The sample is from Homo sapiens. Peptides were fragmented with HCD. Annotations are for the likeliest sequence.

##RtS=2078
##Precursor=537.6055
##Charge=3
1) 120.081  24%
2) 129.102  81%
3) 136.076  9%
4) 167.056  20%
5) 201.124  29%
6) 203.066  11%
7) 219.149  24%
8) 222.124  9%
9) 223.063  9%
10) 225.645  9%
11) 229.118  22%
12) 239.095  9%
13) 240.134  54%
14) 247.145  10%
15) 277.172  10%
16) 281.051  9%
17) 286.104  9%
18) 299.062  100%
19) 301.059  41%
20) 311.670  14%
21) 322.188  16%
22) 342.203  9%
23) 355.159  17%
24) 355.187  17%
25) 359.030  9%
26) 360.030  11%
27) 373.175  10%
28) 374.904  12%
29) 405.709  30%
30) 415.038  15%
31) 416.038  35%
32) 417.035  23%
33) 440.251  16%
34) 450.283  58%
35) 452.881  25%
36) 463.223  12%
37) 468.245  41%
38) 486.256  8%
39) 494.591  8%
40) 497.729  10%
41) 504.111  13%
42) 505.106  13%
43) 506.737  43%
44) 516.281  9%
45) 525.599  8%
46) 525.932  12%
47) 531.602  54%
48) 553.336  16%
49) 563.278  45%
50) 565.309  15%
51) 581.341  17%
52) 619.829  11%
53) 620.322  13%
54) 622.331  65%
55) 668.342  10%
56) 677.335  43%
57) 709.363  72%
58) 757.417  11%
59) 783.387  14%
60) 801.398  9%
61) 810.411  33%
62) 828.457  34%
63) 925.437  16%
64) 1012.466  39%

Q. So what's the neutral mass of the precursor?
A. That works out to 1609.795 Da: (m/z − 1.00728) × 3.

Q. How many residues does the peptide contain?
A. 14 residues long.

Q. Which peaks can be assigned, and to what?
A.
129.102 y1-H2O
709.363 y6
622.331 y5
450.283 y3
531.602 prec-H2O³⁺
240.134 b2-H2O
563.278 y10²⁺
506.737 y9²⁺
677.335 y12²⁺
468.245 b4-H2O
1012.466 y9
810.411 y7
405.709 y7²⁺
201.124 int(IS)
120.081 imm. F
229.118 int(DI)
355.159 b3-H2O
355.187 y6²⁺
925.437 y8
565.309 y4
783.387 b7-H2O
311.670 y5²⁺
463.223 y8²⁺
203.066 int(SD)
373.175 b3
497.729 y9-H2O²⁺
225.645 y3²⁺
801.398 b7
342.203 int(DII)
486.256 b4
494.591 y13³⁺

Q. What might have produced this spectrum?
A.
1) EKDIISDTSGDFRK (high)